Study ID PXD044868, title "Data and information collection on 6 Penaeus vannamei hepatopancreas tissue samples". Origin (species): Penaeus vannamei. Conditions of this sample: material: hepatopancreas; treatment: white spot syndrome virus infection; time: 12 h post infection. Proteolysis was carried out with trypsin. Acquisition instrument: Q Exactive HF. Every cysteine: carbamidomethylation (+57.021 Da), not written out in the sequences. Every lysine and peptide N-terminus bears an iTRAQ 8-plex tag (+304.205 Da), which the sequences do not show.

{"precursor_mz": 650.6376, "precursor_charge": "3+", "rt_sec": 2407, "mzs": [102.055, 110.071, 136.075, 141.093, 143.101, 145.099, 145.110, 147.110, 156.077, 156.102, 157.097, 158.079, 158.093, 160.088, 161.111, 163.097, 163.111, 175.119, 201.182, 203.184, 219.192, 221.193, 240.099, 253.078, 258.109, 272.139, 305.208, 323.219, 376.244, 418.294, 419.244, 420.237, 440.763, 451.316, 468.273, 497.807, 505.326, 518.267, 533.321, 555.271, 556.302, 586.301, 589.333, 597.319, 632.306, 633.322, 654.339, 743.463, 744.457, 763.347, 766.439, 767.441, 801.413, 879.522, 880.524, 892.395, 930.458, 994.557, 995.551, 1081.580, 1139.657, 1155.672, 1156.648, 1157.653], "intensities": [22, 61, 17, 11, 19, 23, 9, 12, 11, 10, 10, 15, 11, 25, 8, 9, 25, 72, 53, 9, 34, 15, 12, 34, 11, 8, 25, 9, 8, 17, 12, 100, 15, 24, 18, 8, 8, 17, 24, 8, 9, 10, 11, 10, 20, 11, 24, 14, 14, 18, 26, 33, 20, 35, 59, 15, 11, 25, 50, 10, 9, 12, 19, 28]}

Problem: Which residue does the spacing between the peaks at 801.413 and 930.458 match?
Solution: The gap equals 129.045 and corresponds to glutamate (E), which has a residue mass of 129.043.

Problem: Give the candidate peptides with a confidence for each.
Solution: YEGFEQEMNANASR - 0.99

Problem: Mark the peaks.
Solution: {"175.119": "y1", "654.339": "b3", "102.055": "Imm-E", "801.413": "b4", "632.306": "y6", "468.273": "b1", "763.347": "y7", "518.267": "y5", "136.075": "Imm-Y", "892.395": "y8", "930.458": "b5", "158.093": "y1-NH3", "597.319": "b2"}